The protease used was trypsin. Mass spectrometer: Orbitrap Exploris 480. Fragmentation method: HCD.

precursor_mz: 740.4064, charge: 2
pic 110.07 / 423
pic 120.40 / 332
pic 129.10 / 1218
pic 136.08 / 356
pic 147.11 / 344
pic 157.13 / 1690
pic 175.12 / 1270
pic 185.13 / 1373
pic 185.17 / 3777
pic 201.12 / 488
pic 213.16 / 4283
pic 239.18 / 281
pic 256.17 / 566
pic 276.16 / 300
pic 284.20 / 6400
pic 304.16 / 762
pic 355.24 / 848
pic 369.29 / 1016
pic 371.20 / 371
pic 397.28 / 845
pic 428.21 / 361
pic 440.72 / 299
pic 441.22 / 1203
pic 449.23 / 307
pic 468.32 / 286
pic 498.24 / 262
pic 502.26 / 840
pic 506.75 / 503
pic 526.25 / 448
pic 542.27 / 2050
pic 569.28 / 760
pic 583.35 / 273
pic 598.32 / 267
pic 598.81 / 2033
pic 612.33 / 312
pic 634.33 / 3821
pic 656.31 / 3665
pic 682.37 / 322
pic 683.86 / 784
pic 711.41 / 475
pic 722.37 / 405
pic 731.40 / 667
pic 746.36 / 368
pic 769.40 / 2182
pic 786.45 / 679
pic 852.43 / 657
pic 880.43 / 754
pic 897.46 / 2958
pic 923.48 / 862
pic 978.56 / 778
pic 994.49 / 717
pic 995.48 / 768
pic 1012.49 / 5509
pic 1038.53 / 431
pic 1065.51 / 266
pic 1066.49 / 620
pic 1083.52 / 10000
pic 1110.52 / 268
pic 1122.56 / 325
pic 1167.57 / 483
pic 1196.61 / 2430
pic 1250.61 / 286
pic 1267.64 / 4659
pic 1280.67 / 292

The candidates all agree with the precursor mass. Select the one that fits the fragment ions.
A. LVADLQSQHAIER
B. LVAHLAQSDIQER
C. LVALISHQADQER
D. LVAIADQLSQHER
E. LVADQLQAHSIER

Answer: D
How many b and y ions does each candidate match? 9 for A, 9 for B, 12 for C, 23 for D and 9 for E.

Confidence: confident
Fragment ions: y9 1083.52; b3 284.20; y8 1012.49; y11 1267.64; b2 213.16; y11++ 634.33; a2 185.17; y5 656.31; y7 897.46; y10 1196.61; y6 769.40; y9++ 542.27; y10++ 598.81; int AI-CO 157.13; int AI 185.13; y1 175.12; y3 441.22; int VAIA 355.24; b4 397.28; y12++ 683.86; y2 304.16; y4 569.28; y7-NH3 880.43; precursor-H2O++ 731.40; y9-NH3 1066.49; int AIA 256.17; y8++ 506.75; int LS 201.12; b7 711.41; imm(H) 110.07; int AIAD 371.20; int IADQ 428.21; y7++ 449.23; y7-NH3++ 440.72; b5 468.32; y11-NH3 1250.61; b6 583.35; y9-H2O 1065.51